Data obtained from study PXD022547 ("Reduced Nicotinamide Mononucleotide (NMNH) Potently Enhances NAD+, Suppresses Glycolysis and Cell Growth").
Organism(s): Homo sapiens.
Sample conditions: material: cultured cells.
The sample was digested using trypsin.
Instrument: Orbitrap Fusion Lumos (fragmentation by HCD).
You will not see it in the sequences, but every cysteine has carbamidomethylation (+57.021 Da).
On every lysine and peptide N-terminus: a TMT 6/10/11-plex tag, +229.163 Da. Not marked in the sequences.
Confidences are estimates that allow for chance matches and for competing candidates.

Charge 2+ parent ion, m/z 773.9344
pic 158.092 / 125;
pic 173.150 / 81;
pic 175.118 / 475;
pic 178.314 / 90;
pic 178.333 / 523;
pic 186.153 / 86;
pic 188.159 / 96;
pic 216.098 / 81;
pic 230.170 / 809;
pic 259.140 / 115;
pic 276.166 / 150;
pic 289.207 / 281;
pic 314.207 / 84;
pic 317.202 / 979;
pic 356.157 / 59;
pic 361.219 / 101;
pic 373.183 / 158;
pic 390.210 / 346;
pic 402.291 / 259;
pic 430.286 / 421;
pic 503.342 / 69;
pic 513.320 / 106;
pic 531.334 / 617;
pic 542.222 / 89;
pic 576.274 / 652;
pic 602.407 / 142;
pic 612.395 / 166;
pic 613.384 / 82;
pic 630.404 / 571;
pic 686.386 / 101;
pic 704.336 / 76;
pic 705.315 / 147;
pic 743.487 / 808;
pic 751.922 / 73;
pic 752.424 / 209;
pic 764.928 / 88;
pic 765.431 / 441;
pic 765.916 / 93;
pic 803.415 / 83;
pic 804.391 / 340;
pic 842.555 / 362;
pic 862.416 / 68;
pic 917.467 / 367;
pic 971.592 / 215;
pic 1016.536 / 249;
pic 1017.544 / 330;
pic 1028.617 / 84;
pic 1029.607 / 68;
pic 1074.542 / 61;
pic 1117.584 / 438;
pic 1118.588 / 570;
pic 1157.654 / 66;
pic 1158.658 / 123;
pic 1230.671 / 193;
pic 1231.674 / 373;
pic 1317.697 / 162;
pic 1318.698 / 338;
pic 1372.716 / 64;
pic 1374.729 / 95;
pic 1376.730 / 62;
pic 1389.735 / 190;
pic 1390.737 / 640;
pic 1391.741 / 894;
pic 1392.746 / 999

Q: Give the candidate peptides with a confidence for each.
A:
* SITVLVEGENTR	very high, 99%

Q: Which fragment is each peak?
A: y1-NH3 158.092 | y1 175.118 | internal NT 216.098 | whole tag 230.170 | y2-NH3 259.140 | y2 276.166 | a1 289.207 | internal ITV 314.207 | b1 317.202 | y3-NH3 373.183 | y3 390.210 | a2 402.291 | b2 430.286 | a3 503.342 | b3-H2O 513.320 | b3 531.334 | y5 576.274 | a4 602.407 | b4-H2O 612.395 | b4 630.404 | y6 705.315 | b5 743.487 | precursor-H2O++ 764.928 | y7 804.391 | b6 842.555 | y8 917.467 | b7 971.592 | y9 1016.536 | b8 1028.617 | y10 1117.584 | y10 isotope 1118.588 | b9 1157.654 | y11 1230.671

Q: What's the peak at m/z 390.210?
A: The signal at m/z 390.210 is annotated y3: the last 3 residues (NTR), charge 1+.